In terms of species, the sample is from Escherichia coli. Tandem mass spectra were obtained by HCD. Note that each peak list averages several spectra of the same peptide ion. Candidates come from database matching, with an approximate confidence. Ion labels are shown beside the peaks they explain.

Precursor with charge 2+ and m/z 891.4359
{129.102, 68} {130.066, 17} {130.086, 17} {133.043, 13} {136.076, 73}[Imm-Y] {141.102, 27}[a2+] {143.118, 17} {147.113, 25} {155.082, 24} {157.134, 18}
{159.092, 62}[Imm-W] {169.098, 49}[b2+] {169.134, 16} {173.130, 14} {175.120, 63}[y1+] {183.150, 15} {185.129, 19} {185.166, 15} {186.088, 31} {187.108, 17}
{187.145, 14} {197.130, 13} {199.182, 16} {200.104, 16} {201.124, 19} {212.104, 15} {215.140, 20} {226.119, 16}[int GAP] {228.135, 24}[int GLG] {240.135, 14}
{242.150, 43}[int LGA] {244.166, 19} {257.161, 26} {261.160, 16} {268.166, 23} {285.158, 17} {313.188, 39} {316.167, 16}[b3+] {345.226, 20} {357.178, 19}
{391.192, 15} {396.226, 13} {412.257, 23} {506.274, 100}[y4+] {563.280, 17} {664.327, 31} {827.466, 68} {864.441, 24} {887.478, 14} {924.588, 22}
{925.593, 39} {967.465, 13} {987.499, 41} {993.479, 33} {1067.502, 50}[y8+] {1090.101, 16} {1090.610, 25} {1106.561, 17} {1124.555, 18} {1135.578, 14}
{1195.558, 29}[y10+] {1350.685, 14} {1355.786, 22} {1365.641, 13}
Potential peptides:
#1 PAFTGLGAPYWDPYAR (0.90)
Share of listed intensity explained: 33%; Bonds covered: 6 of 15; From protein: Glycerol kinase (glpK, P0A6F3); Location: 347-362; Taxon: Escherichia coli